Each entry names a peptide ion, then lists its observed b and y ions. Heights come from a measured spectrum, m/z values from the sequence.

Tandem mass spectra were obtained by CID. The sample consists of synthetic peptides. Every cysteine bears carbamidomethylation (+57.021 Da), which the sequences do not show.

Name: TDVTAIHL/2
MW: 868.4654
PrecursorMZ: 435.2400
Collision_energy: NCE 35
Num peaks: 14
217.082 61 b(2)
269.161 11 y(2)
316.150 43 b(3)
327.203 10 y(6)(2+)
369.693 13 b(7)(2+)
382.245 19 y(3)
417.198 65 b(4)
453.282 56 y(4)
488.235 8 b(5)
554.330 94 y(5)
601.319 8 b(6)
653.398 100 y(6)
738.378 4 b(7)
768.425 3 y(7)

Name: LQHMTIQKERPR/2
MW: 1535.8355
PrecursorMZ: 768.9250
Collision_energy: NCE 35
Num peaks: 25
272.172 42 y(2)
362.694 11 b(6)(2+)
379.209 42 b(3)
407.238 3 y(6)(2+)
428.273 84 y(3)
510.249 13 b(4)
557.315 18 y(4)
579.824 13 y(9)(2+)
611.297 32 b(5)
633.343 18 b(10)(2+)
648.354 100 y(10)(2+)
681.869 16 b(11)(2+)
685.410 24 y(5)
712.383 16 y(11)(2+)
724.381 50 b(6)
813.469 21 y(6)
852.440 21 b(7)
926.553 16 y(7)
980.535 11 b(8)
1027.601 29 y(8)
1109.577 39 b(9)
1158.641 21 y(9)
1265.678 47 b(10)
1295.700 8 y(10)
1362.731 11 b(11)

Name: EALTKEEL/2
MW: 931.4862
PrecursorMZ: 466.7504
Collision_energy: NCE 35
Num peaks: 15
132.102 3 y(1)
201.087 8 b(2)
261.145 10 y(2)
314.171 5 b(3)
366.711 44 y(6)(2+)
390.187 13 y(3)
401.203 5 b(7)(2+)
402.229 2 y(7)(2+)
415.219 3 b(4)
518.282 100 y(4)
543.314 2 b(5)
619.330 79 y(5)
672.356 3 b(6)
732.414 21 y(6)
801.399 10 b(7)

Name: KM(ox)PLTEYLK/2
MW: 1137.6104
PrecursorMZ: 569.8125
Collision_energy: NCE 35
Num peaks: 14
260.197 2 y(2)
276.138 13 b(2)
423.260 7 y(3)
432.247 2 y(7)(2+)
496.760 2 b(8)(2+)
505.765 25 y(8)(2+)
552.303 4 y(4)
653.350 5 y(5)
716.365 4 b(6)
766.435 2 y(6)
863.487 100 y(7)
879.428 4 b(7)
992.512 10 b(8)
1010.523 30 y(8)

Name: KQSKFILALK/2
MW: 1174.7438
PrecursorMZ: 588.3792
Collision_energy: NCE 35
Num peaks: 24
257.161 9 b(2)
260.197 14 y(2)
310.182 2 b(5)(2+)
331.234 12 y(3)
344.193 2 b(3)
366.724 2 b(6)(2+)
416.786 5 y(7)(2+)
423.266 10 b(7)(2+)
444.318 21 y(4)
458.784 12 b(8)(2+)
460.302 5 y(8)(2+)
472.288 9 b(4)
515.326 100 b(9)(2+)
524.332 95 y(9)(2+)
557.402 25 y(5)
619.356 6 b(5)
704.471 25 y(6)
732.440 11 b(6)
832.565 14 y(7)
845.524 15 b(7)
916.561 23 b(8)
919.598 72 y(8)
1029.646 42 b(9)
1047.656 44 y(9)

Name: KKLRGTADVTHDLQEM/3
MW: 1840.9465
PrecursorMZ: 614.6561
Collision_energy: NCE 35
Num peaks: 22
279.101 4 y(2)
407.159 3 y(3)
435.761 11 b(8)(2+)
485.296 7 b(9)(2+)
486.726 3 y(8)(2+)
520.244 3 y(4)
535.819 3 b(10)(2+)
544.240 1 y(9)(2+)
579.758 1 y(10)(2+)
583.404 5 b(5)
604.349 7 b(11)(2+)
661.862 12 b(12)(2+)
684.452 1 b(6)
718.404 42 b(13)(2+)
772.329 1 y(6)
782.434 58 b(14)(2+)
793.386 5 y(14)(2+)
846.955 100 b(15)(2+)
857.433 30 y(15)(2+)
870.516 1 b(8)
873.377 1 y(7)
972.445 3 y(8)